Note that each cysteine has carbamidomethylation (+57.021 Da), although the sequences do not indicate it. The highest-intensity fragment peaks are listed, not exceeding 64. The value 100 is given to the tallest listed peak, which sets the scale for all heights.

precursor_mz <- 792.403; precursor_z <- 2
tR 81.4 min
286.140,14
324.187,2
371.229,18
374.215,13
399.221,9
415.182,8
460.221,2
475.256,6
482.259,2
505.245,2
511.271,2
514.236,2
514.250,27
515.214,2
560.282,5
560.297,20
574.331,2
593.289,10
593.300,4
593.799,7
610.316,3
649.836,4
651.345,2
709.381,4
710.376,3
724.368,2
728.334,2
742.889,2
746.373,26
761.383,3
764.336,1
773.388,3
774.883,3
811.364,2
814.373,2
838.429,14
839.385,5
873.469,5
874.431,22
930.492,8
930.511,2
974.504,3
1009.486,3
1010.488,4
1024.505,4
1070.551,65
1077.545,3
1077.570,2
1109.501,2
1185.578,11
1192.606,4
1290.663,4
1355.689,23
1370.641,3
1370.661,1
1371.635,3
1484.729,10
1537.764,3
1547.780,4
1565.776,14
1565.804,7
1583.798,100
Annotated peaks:
y3 +AQR	374.22
y4 +W	560.30
y5 +W	746.37
y6 +Q	874.43
y8 +PV	1070.55
y9 +D	1185.58
y9²⁺	593.29
y10²⁺ +I	649.84
y11 +G	1355.69
y12 +E	1484.73
b3 +VEG	286.14
b4 +I	399.22
b5 +D	514.25
b7 +PV	710.38
b8 +Q	838.43
b9 +W	1024.51
a4	371.23
p	1583.80
internal-EGID	415.18
Peptide candidates:
1) VEGIDPVQWWAQR: 0.99
PTMs: none; Chemical formula: C73H106N20O20; Share of listed intensity explained: 73%; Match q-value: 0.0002; Neutral mass: 1582.791 Da; Order not shown by the fragments: P6-V7, A11-R13

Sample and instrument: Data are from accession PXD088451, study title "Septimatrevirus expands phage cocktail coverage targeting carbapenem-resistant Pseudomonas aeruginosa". Enzyme used for proteolysis: trypsin. The experiment used timsTOF HT as its mass spectrometer.